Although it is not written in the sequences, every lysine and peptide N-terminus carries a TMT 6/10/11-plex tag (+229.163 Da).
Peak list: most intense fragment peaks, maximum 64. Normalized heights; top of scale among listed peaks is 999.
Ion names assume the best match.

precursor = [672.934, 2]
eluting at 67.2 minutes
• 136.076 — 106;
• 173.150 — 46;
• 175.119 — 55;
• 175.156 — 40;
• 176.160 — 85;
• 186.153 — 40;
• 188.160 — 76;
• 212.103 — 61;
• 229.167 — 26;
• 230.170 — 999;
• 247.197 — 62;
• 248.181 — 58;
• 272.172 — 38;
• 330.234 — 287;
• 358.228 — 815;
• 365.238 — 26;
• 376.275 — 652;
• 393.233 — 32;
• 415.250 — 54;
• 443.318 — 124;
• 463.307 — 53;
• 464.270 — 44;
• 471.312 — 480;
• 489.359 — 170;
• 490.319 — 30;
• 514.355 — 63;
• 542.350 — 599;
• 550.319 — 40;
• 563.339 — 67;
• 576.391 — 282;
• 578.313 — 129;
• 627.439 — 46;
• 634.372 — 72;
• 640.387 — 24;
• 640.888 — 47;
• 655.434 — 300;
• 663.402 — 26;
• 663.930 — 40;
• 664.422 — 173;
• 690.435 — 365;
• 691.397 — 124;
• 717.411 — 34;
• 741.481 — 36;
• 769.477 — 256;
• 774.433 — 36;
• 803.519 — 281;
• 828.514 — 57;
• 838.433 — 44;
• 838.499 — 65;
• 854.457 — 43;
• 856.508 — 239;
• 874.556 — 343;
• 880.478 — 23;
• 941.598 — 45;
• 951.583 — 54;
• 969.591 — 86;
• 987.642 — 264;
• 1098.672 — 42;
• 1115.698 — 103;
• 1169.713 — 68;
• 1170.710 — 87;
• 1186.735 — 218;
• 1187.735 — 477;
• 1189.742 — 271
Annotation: whole tag = 230.17 | a1 = 330.23 | b1 = 358.23 | y1 = 376.28 | a2 = 443.32 | b2 = 471.31 | y2 = 489.36 | a3 = 514.36 | b3 = 542.35 | y3 = 576.39 | a4 = 627.44 | b4 = 655.43 | precursor-H2O 2+ = 663.93 | precursor-NH3 2+ = 664.42 | y4 = 690.44 | a5 = 741.48 | b5 = 769.48 | y5 = 803.52 | a6 = 828.51 | b6-H2O = 838.50 | b6 = 856.51 | y6 = 874.56 | a7 = 941.60 | b7-H2O = 951.58 | b7 = 969.59 | y7 = 987.64
Top hit: QLALNSIK - confident, 99%
Mods: only the fixed ones
Cleavages seen: 7 of 7
Species: Drosophila melanogaster
Neutral mass: 1343.853 Da

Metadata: Organism of origin: Drosophila melanogaster. The sample: run type: fraction series; strain: w1118; material: thorax (skeletal muscle), male; mixed conditions: age 1 week and 8 weeks; fraction: 7. Proteins were proteolysed with trypsin. Acquisition details: instrument Orbitrap Fusion, fragmentation HCD.